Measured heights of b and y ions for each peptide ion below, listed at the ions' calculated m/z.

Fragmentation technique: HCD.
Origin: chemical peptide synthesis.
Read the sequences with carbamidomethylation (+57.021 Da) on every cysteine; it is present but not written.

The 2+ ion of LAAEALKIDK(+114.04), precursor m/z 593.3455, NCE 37
185.128 100 b2
256.166 23 b3
261.156 28 y1
376.183 33 y2
385.208 26 b4
456.245 15 b5
489.267 22 y3
536.803 2 y9^2
569.329 2 b6
617.362 38 y4
697.424 7 b7
730.446 19 y5
801.483 26 y6
810.508 2 b8
930.525 9 y7
1001.563 15 y8
1072.600 6 y9

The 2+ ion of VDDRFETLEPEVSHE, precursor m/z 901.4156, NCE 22
285.119 22 y2
372.151 27 y3
471.220 10 y4
486.231 2 b4
666.309 2 b11^2
697.315 48 y6
715.844 2 b12^2
736.854 9 y12^2
759.360 2 b13^2
762.342 4 b6
794.368 100 y13^2
826.358 8 y7
827.889 26 b14^2
863.389 2 b7
939.442 3 y8
976.473 8 b8
1040.490 4 y9
1105.516 40 b9
1316.600 1 y11
1331.611 5 b11
1430.680 10 b12
1517.712 8 b13

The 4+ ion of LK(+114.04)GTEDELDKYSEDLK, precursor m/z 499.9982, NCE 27
147.113 15 y1
178.618 4 b2^2
257.653 4 b4^2
260.197 72 y2
296.153 2 y5^2
322.174 6 b5^2
356.229 13 b2
370.861 5 y9^3
375.224 9 y3
377.685 4 y6^2
379.688 9 b6^2
413.251 5 b3
441.732 18 y7^2
444.209 3 b7^2
452.217 5 y11^3
499.245 60 y8^2
504.266 12 y4
514.298 19 b4
528.914 2 y13^3
555.787 100 y9^2
558.264 2 b9^2
591.298 31 y5
620.309 51 y10^2
622.312 8 b10^2
628.634 22 y15^3
643.341 24 b5
677.822 87 y11^2
742.344 34 y12^2
754.362 38 y6
758.368 30 b6
821.378 39 y14^2
869.394 9 b14^2
882.457 9 y7
887.411 17 b7
997.484 12 y8
1115.521 2 b9

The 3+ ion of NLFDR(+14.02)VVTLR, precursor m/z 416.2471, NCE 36
175.119 54 y1
228.134 5 b2
288.203 9 y2
379.256 50 y6^2
389.251 52 y3
436.769 59 y7^2
488.319 30 y4
510.303 100 y8^2
566.846 15 y9^2
587.388 28 y5

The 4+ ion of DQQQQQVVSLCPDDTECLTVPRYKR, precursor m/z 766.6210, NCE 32
175.119 17 y1
244.093 8 b2
372.151 7 b3
500.210 7 b4
583.958 15 y14^3
596.835 7 y9^2
628.269 8 b5
637.301 9 y15^3
661.356 4 y10^2
711.880 25 y11^2
719.431 3 y5
756.327 18 b6
769.393 22 y12^2
826.907 12 y13^2
855.396 13 b7
875.433 100 y14^2
954.464 4 b8
955.448 27 y15^2
1011.990 5 y16^2
1041.496 2 b9
1055.506 17 y17^2
1105.041 6 y18^2